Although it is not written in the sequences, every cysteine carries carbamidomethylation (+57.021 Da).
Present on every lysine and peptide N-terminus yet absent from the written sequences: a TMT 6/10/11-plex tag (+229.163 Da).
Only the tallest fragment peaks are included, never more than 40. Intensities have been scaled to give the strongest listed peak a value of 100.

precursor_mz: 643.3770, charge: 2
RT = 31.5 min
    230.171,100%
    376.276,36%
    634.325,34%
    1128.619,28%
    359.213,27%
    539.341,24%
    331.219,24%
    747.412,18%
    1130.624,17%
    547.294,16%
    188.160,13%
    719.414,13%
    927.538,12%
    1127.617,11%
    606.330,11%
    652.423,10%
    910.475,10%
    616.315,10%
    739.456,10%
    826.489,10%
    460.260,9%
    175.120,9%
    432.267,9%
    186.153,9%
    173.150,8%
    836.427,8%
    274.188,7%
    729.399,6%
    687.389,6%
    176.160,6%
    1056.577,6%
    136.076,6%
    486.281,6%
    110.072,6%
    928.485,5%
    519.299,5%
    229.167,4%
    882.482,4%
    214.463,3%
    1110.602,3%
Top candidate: ETSSLYK (prob. 0.99)
Mass error: +4.9 ppm
Neutral mass: 1284.739 Da
Peak labels: tag ion 230.171 | y1 376.276 | b4 634.325 | b1 359.213 | y2 539.341 | a1 331.219 | b5 747.412 | b3 547.294 | a5 719.414 | y6 927.538 | a4 606.330 | y3 652.423 | b6 910.475 | b4-H2O 616.315 | y4 739.456 | y5 826.489 | b2 460.260 | a2 432.267 | b5-H2O 729.399 | Imm-Y 136.076 | a3 519.299 | a6 882.482

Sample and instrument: Organism(s): Mus musculus. Recorded for this sample: material: skeletal muscle. Digestion: trypsin. Measured on Q Exactive HF.